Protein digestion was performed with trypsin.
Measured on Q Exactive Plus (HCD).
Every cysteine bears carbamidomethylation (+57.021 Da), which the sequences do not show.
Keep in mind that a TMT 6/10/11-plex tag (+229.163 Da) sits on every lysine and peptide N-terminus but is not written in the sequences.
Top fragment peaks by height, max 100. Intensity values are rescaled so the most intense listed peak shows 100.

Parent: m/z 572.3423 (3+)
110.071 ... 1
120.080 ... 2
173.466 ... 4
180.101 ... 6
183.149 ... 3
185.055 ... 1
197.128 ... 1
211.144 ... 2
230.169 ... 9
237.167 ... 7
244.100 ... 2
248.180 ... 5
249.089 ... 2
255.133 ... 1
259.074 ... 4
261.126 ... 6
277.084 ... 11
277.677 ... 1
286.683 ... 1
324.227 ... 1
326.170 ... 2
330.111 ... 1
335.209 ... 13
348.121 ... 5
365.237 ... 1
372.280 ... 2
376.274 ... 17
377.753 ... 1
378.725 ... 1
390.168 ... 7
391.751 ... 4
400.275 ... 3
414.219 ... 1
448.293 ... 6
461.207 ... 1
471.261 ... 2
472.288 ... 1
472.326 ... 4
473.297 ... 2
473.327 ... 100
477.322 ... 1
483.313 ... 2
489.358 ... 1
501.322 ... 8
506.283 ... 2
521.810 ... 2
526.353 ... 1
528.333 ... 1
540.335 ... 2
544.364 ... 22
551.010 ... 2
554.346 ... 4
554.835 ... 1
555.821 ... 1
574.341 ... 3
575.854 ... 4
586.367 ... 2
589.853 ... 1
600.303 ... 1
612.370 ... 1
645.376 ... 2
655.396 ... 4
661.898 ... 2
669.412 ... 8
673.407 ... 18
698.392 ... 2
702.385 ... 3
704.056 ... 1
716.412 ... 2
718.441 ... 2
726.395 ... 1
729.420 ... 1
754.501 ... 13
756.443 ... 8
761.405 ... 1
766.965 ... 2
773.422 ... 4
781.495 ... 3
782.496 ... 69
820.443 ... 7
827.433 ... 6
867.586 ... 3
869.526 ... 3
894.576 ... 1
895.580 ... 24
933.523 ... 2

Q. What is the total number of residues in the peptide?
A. 12 residues in total.

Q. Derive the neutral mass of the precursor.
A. Multiplying (m/z − 1.00728) by 3 gives a neutral mass of 1714.005 Da.

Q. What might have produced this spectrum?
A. GITAPILM(+15.99)EAPK
Chance of being right: 0.99

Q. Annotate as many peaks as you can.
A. int(PI-28) = 183.149; int(PI) = 211.144; cleaved tag = 230.169; y2^2+ = 237.167; int(M(+15.99)E-28) = 249.089; int(M(+15.99)E-18) = 259.074; int(LM(+15.99)) = 261.126; int(M(+15.99)E) = 277.084; int(PIL) = 324.227; int(M(+15.99)EA-18) = 330.111; int(M(+15.99)EA) = 348.121; a2 = 372.280; y1 = 376.274; int(LM(+15.99)E) = 390.168; b2 = 400.275; int(LM(+15.99)EA) = 461.207; int(PILM(+15.99)) = 471.261; y2 = 473.327; b3-18 = 483.313; b3 = 501.322; y3-18 = 526.353; y3 = 544.364; precursor-64^3+ = 551.010; b4-18 = 554.346; int(PILM(+15.99)E) = 600.303; y4-18 = 655.396; b5 = 669.412; y4 = 673.407; a6 = 754.501; y5-64 = 756.443; b6 = 782.496; y5 = 820.443; a7 = 867.586; y6-64 = 869.526; b7 = 895.580; y6 = 933.523

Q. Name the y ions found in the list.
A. y1, y2, y3, y4, y5 and y6.

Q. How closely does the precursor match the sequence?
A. The theoretical value, m/z 572.3441, yields a relative error of -3.1 ppm.